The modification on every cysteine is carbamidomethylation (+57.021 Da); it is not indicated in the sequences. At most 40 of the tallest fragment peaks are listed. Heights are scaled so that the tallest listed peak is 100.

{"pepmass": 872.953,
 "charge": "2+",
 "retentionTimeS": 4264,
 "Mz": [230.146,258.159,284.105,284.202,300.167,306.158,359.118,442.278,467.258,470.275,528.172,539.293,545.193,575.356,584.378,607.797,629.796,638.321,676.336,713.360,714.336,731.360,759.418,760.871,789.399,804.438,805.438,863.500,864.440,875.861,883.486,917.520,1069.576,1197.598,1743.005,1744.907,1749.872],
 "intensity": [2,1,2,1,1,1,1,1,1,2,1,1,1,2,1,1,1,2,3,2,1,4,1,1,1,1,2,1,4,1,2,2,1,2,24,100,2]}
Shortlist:
#1 LGLWNEDLKQEIMR | strong, 90%
PTMs: none
Formula: C77H125N21O23S
Intensity explained: 66%
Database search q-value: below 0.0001
Observed mass: 1743.891 Da
Order not shown by the fragments: L1-L3, N5-E6, K9-I12, M13-R14
Ions assigned: y2+ = 306.16; a4+ = 442.28; b4+ = 470.28; y10++ = 638.32; b6+ = 713.36; y11++ = 731.36; y6+ = 804.44; parent-NH3++ = 864.44; y7+ = 917.52; parent+ = 1744.91

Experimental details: The sample was obtained from Flavobacterium johnsoniae. Sample details: medium: CYE medium. Digestion enzyme: trypsin. Instrument for these spectra: timsTOF Pro.